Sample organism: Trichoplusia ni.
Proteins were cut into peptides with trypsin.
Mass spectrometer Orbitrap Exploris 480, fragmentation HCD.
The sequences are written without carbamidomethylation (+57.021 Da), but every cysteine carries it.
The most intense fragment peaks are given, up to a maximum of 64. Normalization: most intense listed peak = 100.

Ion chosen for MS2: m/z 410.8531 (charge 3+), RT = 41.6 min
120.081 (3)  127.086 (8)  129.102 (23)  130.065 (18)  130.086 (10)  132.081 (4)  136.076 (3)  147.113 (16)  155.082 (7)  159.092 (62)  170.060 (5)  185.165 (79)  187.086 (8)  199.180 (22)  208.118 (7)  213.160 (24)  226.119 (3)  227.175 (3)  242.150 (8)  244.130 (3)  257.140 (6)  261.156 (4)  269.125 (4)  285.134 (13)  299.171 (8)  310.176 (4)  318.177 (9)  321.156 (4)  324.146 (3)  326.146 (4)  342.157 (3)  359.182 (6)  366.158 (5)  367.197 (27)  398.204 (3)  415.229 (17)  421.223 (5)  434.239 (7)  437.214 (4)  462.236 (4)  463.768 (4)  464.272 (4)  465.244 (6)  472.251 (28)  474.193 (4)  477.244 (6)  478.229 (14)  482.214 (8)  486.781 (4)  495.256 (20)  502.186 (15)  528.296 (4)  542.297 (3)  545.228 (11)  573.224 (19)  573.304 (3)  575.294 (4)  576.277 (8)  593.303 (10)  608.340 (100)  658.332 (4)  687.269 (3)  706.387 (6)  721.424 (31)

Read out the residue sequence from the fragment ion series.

A neutral mass of 1229.537 Da follows from the precursor at m/z 410.8531 with charge 3+.

y ions read from the C-terminal end; the starting point is water plus a proton (19.018):
y1 147.113: +128.095 = K
y2 261.156: +114.043 = N
y3 318.177: +57.021 = G
y4 415.229: +97.052 = P
y5 472.251: +57.022 = G
y6 658.332: +186.081 = W
From the end of the y ladder to the whole peptide (MH+): 572.21 = an unread stretch

b fragments, read from the N-terminus, starting with one proton (1.007):
b2 285.134: +284.127 = a gap, perhaps F + H
b3 342.157: +57.023 = G
b4 502.186: +160.029 = C(+57.02)
b5 573.224: +71.038 = A

From these steps alone: <284.127>GCAWGPGNK.

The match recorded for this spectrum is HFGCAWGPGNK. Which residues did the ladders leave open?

284.127: HF, 284.127 by calculation
Its calculated mass is 1229.540 Da, and the precursor gives 1229.537.

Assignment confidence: 0.99
Ions assigned:
immonium F 120.08
y1-H2O+ 129.10
y1-NH3+ 130.09
y1+ 147.11
immonium W 159.09
y4++ 208.12
y2-NH3+ 244.13
a2+ 257.14
y2+ 261.16
internal PGN 269.13
b2+ 285.13
y3+ 318.18
y6-NH3++ 321.16
b3-H2O+ 324.15
internal GPGN 326.15
b3+ 342.16
y4-NH3+ 398.20
y4+ 415.23
y5+ 472.25
a4+ 474.19
b4+ 502.19
a5+ 545.23
b5+ 573.22
y6+ 658.33